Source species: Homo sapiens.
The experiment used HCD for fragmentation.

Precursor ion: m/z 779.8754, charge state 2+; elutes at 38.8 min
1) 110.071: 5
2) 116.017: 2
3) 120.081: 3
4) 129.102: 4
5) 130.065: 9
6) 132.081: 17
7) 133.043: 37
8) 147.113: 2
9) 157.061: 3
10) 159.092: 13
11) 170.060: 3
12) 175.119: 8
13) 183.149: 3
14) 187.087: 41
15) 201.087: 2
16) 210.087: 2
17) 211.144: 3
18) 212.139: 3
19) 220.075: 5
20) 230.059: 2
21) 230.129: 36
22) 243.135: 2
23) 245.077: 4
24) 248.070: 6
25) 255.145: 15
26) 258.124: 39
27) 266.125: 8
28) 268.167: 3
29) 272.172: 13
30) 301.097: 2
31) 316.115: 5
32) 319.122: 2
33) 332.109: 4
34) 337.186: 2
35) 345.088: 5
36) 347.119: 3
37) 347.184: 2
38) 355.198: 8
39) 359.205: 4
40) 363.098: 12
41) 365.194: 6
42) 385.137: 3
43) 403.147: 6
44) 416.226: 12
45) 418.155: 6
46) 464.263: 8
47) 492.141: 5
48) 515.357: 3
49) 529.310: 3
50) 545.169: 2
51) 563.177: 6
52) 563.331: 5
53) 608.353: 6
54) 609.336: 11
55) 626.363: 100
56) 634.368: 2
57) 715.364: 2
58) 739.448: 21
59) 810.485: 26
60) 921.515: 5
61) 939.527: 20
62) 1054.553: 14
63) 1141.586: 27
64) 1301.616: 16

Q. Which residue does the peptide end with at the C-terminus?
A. R, arginine.

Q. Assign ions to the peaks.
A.
175.119 → y1 +R
272.172 → y2 +P
359.205 → y3 +S
416.226 → y4 +G
529.310 → y5 +L
626.363 → y6 +P
739.448 → y7 +L
810.485 → y8 +A
939.527 → y9 +E
1054.553 → y10 +D
1141.586 → y11 +S
1301.616 → y12 +C(cam)
258.124 → b2 +AW
418.155 → b3 +C(cam)
255.145 → y2-NH3
608.353 → y6-H2O
609.336 → y6-NH3
921.515 → y9-H2O
230.129 → a2
183.149 → int LP-CO
201.087 → int EA
211.144 → int LP
220.075 → int C(cam)S-CO
230.059 → int C(cam)S-H2O
245.077 → int DE
248.070 → int C(cam)S
268.167 → int PLG
316.115 → int DEA
319.122 → int WC(cam)-CO
332.109 → int SDE
345.088 → int C(cam)SD-H2O
347.119 → int WC(cam)
355.198 → int PLGS
363.098 → int C(cam)SD
403.147 → int SDEA
492.141 → int C(cam)SDE
133.043 → immonium C(cam)
159.092 → immonium W

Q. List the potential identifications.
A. AWC(cam)SDEALPLGSPR
Probability correct: 99%

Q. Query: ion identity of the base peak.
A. The ion y6 gives the peak at m/z 626.363; it corresponds to the last 6 residues (PLGSPR), charge 1+.

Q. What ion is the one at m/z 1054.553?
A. m/z 1054.553: y10, the last 10 residues (DEALPLGSPR), charge 1+.